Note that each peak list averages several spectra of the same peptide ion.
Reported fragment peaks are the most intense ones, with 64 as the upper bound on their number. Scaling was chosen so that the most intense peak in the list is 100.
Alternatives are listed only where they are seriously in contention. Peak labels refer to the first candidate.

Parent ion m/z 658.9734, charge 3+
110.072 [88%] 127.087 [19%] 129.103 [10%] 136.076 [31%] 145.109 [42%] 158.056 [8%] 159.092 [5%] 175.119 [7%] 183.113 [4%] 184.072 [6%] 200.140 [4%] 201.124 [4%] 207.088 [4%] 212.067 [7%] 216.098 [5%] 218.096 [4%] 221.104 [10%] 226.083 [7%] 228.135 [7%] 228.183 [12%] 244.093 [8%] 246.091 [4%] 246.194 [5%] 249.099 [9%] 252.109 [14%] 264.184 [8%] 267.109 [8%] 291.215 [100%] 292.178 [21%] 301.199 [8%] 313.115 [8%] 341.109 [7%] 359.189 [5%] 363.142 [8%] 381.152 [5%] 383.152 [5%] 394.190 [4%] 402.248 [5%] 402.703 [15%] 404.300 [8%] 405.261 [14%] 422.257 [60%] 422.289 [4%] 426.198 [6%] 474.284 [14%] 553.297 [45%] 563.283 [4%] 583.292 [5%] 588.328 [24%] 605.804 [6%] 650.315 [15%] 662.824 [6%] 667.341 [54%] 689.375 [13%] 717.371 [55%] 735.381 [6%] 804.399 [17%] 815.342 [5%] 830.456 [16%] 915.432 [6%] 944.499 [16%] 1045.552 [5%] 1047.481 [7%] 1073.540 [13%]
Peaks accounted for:
291.215,y1
422.257,y2
553.297,y3
667.341,y4
804.399,y5
402.703,y5^2
1047.481,y7
292.178,b1
405.261,b2
815.342,b5
650.315,y4-NH3
394.190,y5-NH3^2
915.432,y6-H2O
474.284,b3-H3PO4
588.328,b4-H3PO4
717.371,b5-H3PO4
830.456,b6-H3PO4
944.499,b7-H3PO4
1073.540,b8-H3PO4
605.804,b9-H3PO4^2
662.824,b10-H3PO4^2
264.184,a1
200.140,internal LN-CO
216.098,internal NE-CO
218.096,internal NM-CO
226.083,internal NE-H2O
228.135,internal LN
244.093,internal NE
246.091,internal NM
249.099,internal EH-H2O
252.109,internal HN
267.109,internal EH
363.142,internal NEH-H2O
381.152,internal NEH
383.152,internal HNM
110.072,immonium H
145.109,intact tag
Peptide candidates: {"(itraq4)-FLS(ph)NELNEHNMMK(itraq4)": "almost certain"}
Modified residues: an iTRAQ 4-plex tag on the N-terminus, phosphorylation on S3 and an iTRAQ 4-plex tag on K13
Elemental formula: C76[13C]6H132N21[15N]2O27PS2
Share of listed intensity explained: 77%
Order taken from the database: S3-E5, N7-E8

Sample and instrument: The sample was taken from Plasmodium falciparum. Note that fragmentation was by HCD.